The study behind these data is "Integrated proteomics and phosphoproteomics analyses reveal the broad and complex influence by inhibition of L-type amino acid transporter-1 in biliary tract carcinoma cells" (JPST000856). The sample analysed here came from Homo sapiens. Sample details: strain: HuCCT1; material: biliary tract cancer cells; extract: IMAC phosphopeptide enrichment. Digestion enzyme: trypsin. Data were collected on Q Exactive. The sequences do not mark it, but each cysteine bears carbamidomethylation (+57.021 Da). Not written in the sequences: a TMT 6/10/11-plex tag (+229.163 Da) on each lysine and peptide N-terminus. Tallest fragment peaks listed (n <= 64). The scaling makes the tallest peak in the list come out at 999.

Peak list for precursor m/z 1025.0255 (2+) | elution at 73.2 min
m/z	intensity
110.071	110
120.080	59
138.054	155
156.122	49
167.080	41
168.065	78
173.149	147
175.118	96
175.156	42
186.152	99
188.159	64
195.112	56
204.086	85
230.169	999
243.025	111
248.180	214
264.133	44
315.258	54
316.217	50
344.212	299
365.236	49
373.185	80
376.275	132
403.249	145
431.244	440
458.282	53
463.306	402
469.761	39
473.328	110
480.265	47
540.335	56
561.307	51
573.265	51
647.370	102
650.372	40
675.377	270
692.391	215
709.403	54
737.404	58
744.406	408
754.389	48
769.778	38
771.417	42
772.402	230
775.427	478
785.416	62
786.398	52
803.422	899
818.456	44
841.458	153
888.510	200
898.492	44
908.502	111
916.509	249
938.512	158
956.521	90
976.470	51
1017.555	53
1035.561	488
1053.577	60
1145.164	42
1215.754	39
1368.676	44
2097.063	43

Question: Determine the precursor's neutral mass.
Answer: That works out to 2048.036 Da: (m/z − 1.00728) × 2.

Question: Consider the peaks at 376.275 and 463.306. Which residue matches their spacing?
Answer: Taking the difference yields 87.031, in agreement with serine (S), residue mass 87.032.

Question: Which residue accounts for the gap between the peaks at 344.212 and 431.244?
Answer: gap=87.032; residue=serine (S); residue mass=87.032

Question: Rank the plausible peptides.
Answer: NSPFQIPPPS(ph)PDSK
Match confidence: 0.99

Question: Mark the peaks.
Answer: 120.080 -> imm(F), 195.112 -> PP internal, 230.169 -> whole tag, 316.217 -> a1, 344.212 -> b1, 373.185 -> PFQ internal, 376.275 -> y1, 403.249 -> a2, 431.244 -> b2, 463.306 -> y2, 469.761 -> y7-H3PO4 2+, 561.307 -> y3-NH3, 744.406 -> y5-H3PO4, 775.427 -> a5, 785.416 -> b5-H2O, 786.398 -> b5-NH3, 803.422 -> b5, 841.458 -> y6-H3PO4, 888.510 -> a6, 898.492 -> b6-H2O, 916.509 -> b6, 938.512 -> y7-H3PO4, 1035.561 -> y8-H3PO4